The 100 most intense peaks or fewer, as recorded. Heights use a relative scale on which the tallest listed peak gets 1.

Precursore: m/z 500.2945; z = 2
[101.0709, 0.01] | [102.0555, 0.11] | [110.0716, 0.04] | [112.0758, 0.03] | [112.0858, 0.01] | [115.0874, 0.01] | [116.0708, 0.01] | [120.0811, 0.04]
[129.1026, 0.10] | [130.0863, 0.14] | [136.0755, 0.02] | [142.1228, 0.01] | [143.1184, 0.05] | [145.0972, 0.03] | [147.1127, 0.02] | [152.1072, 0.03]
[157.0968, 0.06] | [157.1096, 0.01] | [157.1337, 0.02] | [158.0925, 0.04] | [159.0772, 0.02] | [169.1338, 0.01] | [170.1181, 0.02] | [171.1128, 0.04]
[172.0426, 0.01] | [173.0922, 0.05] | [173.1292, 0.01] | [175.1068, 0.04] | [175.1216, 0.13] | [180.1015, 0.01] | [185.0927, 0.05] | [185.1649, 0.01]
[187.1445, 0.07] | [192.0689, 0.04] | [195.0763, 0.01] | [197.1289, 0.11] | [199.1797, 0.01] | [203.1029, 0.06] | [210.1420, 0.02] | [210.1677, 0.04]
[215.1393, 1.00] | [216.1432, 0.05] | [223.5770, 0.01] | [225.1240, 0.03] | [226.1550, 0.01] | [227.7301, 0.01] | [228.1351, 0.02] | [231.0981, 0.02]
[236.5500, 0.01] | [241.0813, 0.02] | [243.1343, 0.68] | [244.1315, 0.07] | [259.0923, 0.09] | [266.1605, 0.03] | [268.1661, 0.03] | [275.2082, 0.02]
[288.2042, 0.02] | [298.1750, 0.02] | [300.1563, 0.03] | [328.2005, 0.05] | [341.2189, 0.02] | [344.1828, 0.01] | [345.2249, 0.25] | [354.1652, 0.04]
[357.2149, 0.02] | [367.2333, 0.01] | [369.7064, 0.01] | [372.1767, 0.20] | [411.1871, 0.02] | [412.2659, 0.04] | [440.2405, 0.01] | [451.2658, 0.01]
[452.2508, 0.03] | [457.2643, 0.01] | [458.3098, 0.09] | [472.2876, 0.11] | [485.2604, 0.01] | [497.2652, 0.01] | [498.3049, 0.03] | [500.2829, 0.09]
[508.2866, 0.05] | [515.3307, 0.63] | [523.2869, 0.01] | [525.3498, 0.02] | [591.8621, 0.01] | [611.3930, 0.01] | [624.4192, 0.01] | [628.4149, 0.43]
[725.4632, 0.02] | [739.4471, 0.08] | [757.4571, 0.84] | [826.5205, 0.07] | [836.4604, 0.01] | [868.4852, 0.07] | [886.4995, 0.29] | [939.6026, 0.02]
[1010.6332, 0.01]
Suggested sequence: LEELGLGLR
ID confidence: very strong, 99%
Theoretical neutral mass: 998.5760 Da
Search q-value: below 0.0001
Order not shown by the fragments: none
Labelled peaks: imm(E) (102.06) | imm(R-17) (112.09) | internal-LG-28 (143.12) | y1-18 (157.11) | y1-17 (158.09) | internal-LG (171.11) | y1 (175.12) | a2 (215.14) | a2 13C (216.14) | b2-18 (225.12) | internal-GLG (228.14) | internal-EE-28 (231.10) | internal-EE-18 (241.08) | b2 (243.13) | internal-EE (259.09) | y2 (288.20) | internal-ELG (300.16) | y3-17 (328.20) | internal-LGLG (341.22) | a3 (344.18) | y3 (345.22) | b3-18 (354.17) | b3 (372.18) | a4 (457.26) | y4 (458.31) | b4 (485.26) | y5-17 (498.30) | y5 (515.33) | y6-17 (611.39) | y6 (628.41) | y7-18 (739.45) | y7 (757.46) | y8-18 (868.49) | y8 (886.50)

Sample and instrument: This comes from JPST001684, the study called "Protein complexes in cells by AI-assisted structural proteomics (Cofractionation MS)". Sampled organism(s): Bacillus subtilis subsp. subtilis str. 168. The sample: strain: 168. The peptides result from digestion with trypsin. Spectra from Q Exactive.